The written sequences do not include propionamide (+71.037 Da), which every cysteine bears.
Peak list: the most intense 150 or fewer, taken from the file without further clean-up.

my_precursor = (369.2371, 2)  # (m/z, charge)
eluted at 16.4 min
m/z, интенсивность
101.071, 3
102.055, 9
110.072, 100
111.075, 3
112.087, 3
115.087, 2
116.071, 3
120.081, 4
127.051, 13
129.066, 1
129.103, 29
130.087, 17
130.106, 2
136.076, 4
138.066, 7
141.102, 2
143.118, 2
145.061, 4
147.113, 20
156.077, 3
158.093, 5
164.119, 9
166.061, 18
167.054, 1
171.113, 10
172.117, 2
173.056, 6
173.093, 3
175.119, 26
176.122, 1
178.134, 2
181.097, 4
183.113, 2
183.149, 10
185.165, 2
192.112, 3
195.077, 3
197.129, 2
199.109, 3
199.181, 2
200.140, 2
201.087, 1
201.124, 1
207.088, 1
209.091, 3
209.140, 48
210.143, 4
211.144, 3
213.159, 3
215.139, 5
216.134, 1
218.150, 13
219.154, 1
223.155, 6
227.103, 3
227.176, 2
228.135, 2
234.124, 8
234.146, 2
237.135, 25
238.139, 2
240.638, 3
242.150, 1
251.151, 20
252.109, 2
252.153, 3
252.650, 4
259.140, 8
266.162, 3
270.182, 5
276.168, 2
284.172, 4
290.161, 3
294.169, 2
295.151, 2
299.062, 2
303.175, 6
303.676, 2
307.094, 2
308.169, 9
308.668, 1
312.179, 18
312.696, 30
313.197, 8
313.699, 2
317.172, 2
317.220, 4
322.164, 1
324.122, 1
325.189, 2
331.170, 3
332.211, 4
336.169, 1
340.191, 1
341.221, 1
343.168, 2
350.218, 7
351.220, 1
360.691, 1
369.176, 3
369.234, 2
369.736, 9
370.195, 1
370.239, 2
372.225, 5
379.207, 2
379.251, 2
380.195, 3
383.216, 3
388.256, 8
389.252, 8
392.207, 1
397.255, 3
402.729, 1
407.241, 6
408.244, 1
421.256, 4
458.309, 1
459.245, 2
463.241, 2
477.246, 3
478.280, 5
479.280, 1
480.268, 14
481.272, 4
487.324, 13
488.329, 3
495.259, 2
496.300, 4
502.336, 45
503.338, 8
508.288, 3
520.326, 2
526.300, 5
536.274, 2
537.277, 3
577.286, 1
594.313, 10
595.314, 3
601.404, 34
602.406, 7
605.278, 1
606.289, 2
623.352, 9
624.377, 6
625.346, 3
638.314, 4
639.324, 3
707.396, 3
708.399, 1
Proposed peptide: IHVAVAK
Certainty: near certain, 99%
Formula: C34H60N10O8; Explained intensity: 35%; Observed mass: 736.460 Da
Ion assignments: [(147.113, "y1"), (218.150, "y2"), (317.220, "y3"), (388.256, "y4"), (487.324, "y5"), (624.377, "y6"), (312.696, "y6^2"), (251.151, "b2"), (350.218, "b3"), (421.256, "b4"), (520.326, "b5"), (129.103, "y1-H2O"), (130.087, "y1-NH3"), (200.140, "y2-H2O"), (201.124, "y2-NH3"), (332.211, "b3-H2O"), (223.155, "a2"), (242.150, "int AVA"), (270.182, "int VAV"), (341.221, "int VAVA"), (407.241, "int HVAV"), (110.072, "imm H"), (111.075, "imm H iso1"), (130.106, "y1-H2O iso1"), (219.154, "y2 iso1"), (252.153, "b2 iso1"), (313.197, "y6^2 iso1"), (313.699, "y6^2 iso2"), (351.220, "b3 iso1"), (408.244, "int HVAV iso1"), (488.329, "y5 iso1")]

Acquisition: For digestion, trypsin was used. The instrument was Q Exactive.